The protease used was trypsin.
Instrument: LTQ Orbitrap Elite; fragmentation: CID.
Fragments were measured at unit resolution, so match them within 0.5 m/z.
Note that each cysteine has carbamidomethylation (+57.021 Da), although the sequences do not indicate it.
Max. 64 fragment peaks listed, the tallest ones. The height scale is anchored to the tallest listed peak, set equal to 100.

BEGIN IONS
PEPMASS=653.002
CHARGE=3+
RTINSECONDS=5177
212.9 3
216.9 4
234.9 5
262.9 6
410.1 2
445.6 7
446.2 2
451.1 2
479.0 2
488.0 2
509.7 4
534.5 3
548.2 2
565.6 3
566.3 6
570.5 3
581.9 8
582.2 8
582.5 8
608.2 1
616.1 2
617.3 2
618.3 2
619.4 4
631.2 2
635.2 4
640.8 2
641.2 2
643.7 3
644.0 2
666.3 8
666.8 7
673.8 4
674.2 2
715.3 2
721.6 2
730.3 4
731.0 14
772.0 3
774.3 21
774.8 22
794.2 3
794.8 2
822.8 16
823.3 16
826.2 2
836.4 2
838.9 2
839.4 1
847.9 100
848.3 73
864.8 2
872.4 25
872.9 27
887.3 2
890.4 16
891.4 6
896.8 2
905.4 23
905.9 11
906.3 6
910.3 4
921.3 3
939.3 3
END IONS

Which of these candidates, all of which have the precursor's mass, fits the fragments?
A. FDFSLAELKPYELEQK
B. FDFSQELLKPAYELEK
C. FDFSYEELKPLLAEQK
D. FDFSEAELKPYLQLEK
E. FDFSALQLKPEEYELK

Pick D, FDFSEAELKPYLQLEK. b and y ions that find a matching peak: 9 for A, 8 for B, 7 for C, 17 for D and 7 for E.

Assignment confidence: 0.99
Ion assignments:
- y7, 890.4
- y11++, 666.3
- y12++, 731.0
- y13++, 774.8
- y14++, 847.9
- y15++, 905.4
- b3, 410.1
- b7, 826.2
- b8, 939.3
- b9++, 534.5
- y7-H2O, 872.4
- y7 M+1, 891.4